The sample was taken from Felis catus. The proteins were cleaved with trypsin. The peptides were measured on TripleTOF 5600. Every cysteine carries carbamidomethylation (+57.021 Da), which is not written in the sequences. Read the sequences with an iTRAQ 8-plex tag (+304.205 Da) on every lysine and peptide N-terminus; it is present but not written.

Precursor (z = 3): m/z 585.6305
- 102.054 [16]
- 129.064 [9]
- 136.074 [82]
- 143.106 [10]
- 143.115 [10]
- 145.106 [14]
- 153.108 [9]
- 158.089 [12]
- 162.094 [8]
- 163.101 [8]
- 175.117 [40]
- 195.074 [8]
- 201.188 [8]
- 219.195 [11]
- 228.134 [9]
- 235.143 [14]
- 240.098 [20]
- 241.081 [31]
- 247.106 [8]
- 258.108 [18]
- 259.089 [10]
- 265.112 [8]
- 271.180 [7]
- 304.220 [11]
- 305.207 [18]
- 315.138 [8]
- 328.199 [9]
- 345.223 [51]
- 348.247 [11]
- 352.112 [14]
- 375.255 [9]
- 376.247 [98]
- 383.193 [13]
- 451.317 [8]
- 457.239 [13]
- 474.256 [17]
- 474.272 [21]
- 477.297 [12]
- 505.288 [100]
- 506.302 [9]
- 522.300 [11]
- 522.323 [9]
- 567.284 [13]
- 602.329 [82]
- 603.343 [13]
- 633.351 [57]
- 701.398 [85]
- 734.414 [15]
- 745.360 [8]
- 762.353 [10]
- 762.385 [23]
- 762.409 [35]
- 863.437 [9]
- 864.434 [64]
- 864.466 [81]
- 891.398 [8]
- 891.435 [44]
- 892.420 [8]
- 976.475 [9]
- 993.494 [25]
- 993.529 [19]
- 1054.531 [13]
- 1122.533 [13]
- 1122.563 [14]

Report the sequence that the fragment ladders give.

The 3+ precursor ion, m/z 585.6305, has neutral mass 1753.870 Da.

y series | from C-terminus | start H2O + H+ (19.018):
y1 175.117: +156.099 = R
y3 345.223: +170.106 = a gap that may be A + V, or G + L/I (this step gives no order)
y4 474.272: +129.049 = E
y5 602.329: +128.057 = Q
y6 701.398: +99.069 = V
y7 864.466: +163.068 = Y
y8 993.494: +129.028 = E
y9 1122.533: +129.039 = E
Step from the final y ion to the whole peptide (MH+): 632.34 = an unresolved gap

Beginning at a proton (1.007), read the b ions from the N-terminus:
b1 376.247: +375.240 = A with the terminal +304.21
b2 505.288: +129.041 = E
b3 633.351: +128.063 = Q
b4 762.385: +129.034 = E
b5 891.435: +129.050 = E

From these steps alone: AEQEEYVQE[170.106 Da]R.

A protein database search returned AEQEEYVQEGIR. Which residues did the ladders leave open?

170.106: GI, 170.106 by calculation
Whole peptide: calculated 1753.879 Da, measured 1753.870.

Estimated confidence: very high
Peaks accounted for:
102.05 Imm-E
136.07 Imm-Y
158.09 y1-NH3
175.12 y1
228.13 int(VQ)
240.10 int(EQ-H2O)
258.11 int(EQ)
271.18 y2-NH3
328.20 y3-NH3
345.22 y3
376.25 b1
457.24 y4-NH3
474.27 y4
477.30 a2
505.29 b2
602.33 y5
633.35 b3
701.40 y6
745.36 b4-NH3
762.39 b4
863.44 a5
864.47 y7
891.44 b5
976.48 y8-NH3
993.49 y8
1122.53 y9